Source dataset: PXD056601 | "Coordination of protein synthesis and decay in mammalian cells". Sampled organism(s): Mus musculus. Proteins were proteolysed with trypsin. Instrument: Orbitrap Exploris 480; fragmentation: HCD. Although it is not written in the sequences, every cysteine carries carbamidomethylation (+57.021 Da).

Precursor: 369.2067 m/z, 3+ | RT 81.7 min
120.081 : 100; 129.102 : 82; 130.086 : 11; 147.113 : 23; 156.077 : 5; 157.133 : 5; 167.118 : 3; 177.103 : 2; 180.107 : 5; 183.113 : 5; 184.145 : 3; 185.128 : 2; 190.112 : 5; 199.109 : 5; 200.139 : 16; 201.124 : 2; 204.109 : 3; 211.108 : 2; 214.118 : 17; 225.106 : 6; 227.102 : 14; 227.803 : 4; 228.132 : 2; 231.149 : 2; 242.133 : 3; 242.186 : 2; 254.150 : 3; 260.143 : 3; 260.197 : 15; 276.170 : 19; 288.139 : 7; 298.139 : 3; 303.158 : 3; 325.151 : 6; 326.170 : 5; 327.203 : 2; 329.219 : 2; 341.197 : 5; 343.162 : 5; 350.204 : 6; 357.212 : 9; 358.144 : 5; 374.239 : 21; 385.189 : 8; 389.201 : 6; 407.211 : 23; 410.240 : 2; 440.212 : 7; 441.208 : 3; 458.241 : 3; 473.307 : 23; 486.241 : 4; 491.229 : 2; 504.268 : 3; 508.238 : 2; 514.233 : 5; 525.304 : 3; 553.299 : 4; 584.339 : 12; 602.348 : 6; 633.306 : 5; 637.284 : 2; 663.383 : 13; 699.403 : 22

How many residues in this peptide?
9 residues in total.

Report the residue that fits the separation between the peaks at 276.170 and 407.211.
The observed gap, 131.041, agrees with the residue mass of methionine (M), 131.040.

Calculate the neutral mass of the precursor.
It is 1104.598 Da, since (m/z − 1.00728) × 3 gives that value.

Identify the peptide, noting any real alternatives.
FKMPEVNIK
Match confidence: 99%

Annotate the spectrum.
120.081	imm F
129.102	y1-H2O
130.086	y1-NH3
147.113	y1
199.109	int. PE-CO
200.139	int. NI-CO
204.109	b3++
214.118	int. VN
227.102	int. PE
228.132	int. NI
242.186	y2-H2O
260.143	int. KM
260.197	y2
276.170	b2
325.151	int. EVN-H2O
326.170	int. PEV
327.203	int. VNI
341.197	y6-H2O++
343.162	int. EVN
350.204	y6++
357.212	y3-NH3
358.144	int. MPE
374.239	y3
389.201	b3-H2O
407.211	b3
440.212	int. PEVN
473.307	y4
486.241	int. KMPE
504.268	b4
553.299	int. PEVNI
584.339	y5-H2O
602.348	y5
633.306	b5
699.403	y6

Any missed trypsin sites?
Yes; the enzyme missed 1, after K2.

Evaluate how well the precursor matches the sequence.
The error is -1.7 ppm relative to the theoretical m/z of 369.2073.

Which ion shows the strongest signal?
That peak, m/z 120.081, is imm F: the immonium ion of phenylalanine.